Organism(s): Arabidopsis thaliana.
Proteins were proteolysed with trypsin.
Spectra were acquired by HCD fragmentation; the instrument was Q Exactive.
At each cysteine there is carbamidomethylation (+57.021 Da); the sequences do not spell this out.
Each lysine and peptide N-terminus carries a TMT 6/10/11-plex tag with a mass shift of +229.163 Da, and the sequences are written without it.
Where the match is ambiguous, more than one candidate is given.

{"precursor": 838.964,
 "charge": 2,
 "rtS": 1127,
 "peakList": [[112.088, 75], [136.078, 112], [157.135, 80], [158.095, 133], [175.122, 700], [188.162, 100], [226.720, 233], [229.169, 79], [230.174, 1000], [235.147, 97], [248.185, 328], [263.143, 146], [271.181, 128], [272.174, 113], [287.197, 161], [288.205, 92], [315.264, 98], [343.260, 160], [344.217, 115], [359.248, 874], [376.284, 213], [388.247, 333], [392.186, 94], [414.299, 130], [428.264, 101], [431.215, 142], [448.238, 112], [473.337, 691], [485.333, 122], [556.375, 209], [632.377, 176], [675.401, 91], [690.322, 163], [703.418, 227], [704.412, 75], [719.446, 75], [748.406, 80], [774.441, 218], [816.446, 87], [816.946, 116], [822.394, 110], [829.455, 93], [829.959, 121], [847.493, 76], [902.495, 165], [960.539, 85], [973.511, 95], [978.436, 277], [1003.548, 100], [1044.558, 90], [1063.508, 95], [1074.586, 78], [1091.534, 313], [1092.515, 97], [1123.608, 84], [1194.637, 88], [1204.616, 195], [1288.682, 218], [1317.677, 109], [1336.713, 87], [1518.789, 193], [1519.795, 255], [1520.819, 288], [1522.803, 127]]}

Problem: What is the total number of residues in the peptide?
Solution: 11 residues.

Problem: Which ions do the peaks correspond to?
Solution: intact tag = 230.174 | y1-NH3 = 359.248 | y2 = 473.337 | b8 = 1091.534 | b7 = 978.436 | y1 = 376.284 | b9 = 1204.616 | b4 = 690.322 | prec-H2O(2+) = 829.959 | internal SNLI = 428.264

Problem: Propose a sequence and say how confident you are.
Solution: ESEDSSNLIPK
Match confidence: secure

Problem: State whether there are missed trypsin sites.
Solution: The peptide contains none.

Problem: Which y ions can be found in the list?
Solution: y1 and y2.

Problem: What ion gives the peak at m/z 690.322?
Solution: The ion observed at m/z 690.322 is b4. It represents the first 4 residues (ESED), charge 1+.